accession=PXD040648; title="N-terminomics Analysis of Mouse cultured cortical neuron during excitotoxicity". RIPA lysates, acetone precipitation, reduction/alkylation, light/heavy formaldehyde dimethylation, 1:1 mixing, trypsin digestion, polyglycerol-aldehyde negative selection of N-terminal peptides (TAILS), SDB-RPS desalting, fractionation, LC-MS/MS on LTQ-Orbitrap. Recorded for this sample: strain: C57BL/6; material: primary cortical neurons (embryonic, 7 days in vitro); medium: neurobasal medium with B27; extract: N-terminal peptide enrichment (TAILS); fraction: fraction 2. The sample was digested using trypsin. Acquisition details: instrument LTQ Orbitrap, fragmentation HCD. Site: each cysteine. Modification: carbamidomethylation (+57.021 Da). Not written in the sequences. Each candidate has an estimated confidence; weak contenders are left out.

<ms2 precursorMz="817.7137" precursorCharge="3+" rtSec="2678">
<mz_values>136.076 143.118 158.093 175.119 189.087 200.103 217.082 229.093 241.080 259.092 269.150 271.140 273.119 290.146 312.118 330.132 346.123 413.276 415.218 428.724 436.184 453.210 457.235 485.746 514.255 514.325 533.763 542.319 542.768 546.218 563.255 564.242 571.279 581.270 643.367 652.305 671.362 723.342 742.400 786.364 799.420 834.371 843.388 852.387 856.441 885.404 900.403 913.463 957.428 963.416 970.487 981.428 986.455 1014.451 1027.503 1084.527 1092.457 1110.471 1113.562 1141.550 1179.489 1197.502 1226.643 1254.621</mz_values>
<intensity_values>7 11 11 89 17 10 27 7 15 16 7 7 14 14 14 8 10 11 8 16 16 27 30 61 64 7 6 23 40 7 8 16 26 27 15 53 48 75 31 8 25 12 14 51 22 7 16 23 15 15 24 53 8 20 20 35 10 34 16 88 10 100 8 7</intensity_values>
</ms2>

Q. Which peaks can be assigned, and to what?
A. {"y1+ +R": 175.119, "y2+ +D": 290.146, "y3+ +Y": 453.210, "y4+ +Q": 581.270, "y5+ +A": 652.305, "y6+ +A": 723.342, "y7+ +E": 852.387, "y8+ +E": 981.428, "y9+ +E": 1110.471, "y10+ +S": 1197.502, "b3+ +(+28.03)-VEK(+28.03)": 413.276, "b4+ +E": 542.319, "b5+ +E": 671.362, "b6+ +A": 742.400, "b7+ +G": 799.420, "b8+ +G": 856.441, "b8++": 428.724, "b9+ +G": 913.463, "b9++": 457.235, "b10+ +G": 970.487, "b10++": 485.746, "b11+ +G": 1027.503, "b11++": 514.255, "b12+ +G": 1084.527, "b12++": 542.768, "b13+ +G": 1141.550, "b13++": 571.279, "y1-NH3+": 158.093, "y2-NH3+": 273.119, "y3-NH3+": 436.184, "y4-H2O+": 563.255, "y4-NH3+": 564.242, "y7-H2O+": 834.371, "y8-H2O+": 963.416, "y9-H2O+": 1092.457, "y10-H2O+": 1179.489, "b12-H2O++": 533.763, "a4+": 514.325, "a5+": 643.367, "a13+": 1113.562, "internal-SE-CO": 189.087, "internal-AQ": 200.103, "internal-SE": 217.082, "internal-GGGG": 229.093, "internal-EE-H2O": 241.080, "internal-EE": 259.092, "internal-AAQ": 271.140, "internal-EEA-H2O": 312.118, "internal-EEA": 330.132, "internal-SEE": 346.123, "internal-EK(+28.03)E": 415.218, "imm(Y)": 136.076}

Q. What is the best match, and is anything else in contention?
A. (+28.03)-VEK(+28.03)EEAGGGGGGGISEEEAAQYDR
Estimated confidence: 0.90

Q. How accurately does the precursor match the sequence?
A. The mass error is -0.2 ppm, as the calculated m/z is 817.7139.

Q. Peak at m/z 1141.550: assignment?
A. m/z 1141.550: b13+, the first 13 residues (VEKEEAGGGGGGG), charge 1+.

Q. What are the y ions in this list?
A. y1, y2, y3, y4, y5, y6, y7, y8, y9 and y10.